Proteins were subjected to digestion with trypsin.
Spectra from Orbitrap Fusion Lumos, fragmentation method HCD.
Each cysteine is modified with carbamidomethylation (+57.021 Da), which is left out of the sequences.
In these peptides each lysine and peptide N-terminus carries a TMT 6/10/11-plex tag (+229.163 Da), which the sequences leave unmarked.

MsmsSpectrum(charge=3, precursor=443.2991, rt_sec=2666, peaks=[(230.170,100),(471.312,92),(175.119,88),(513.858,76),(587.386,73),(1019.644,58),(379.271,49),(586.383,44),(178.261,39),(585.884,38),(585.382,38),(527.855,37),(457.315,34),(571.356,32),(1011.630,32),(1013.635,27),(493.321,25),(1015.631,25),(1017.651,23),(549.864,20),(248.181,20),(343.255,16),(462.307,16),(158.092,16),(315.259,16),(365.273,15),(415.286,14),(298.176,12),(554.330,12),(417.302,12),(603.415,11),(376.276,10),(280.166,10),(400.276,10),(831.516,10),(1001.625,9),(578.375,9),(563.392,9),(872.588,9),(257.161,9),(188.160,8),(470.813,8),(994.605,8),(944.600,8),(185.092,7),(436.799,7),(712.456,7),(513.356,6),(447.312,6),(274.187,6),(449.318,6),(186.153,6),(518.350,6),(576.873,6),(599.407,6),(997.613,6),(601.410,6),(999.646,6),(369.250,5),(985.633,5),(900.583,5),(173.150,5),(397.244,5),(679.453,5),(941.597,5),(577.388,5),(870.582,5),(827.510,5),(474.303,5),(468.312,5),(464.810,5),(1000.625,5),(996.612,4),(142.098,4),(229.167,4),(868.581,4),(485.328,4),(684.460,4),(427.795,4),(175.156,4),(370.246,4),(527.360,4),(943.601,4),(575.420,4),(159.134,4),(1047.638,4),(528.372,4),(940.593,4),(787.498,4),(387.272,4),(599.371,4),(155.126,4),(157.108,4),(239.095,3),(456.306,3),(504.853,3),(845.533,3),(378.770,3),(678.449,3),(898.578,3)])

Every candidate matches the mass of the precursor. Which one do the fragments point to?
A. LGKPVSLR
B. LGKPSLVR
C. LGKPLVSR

Answer: B
The b and y ion matches total 11 for A, 15 for B and 11 for C.

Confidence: confident
Assigned peaks:
  230.170 cleaved tag
  471.312 b5(2+)
  175.119 y1
  379.271 b3(2+)
  527.855 b6(2+)
  571.356 y5
  493.321 y7(2+)
  343.255 b1
  462.307 b5-H2O(2+)
  158.092 y1-NH3
  315.259 a1
  298.176 int(PSL)
  554.330 y5-NH3
  280.166 int(PSL-H2O)
  400.276 b2
  257.161 y2-NH3
  274.187 y2
  985.633 y7
  397.244 int(PSLV)
  577.388 b7(2+)
  474.303 y4
  464.810 y6(2+)
  427.795 b4(2+)
  370.246 y3-NH3
  387.272 y3
  599.371 int(GKPS)
  157.108 y1-H2O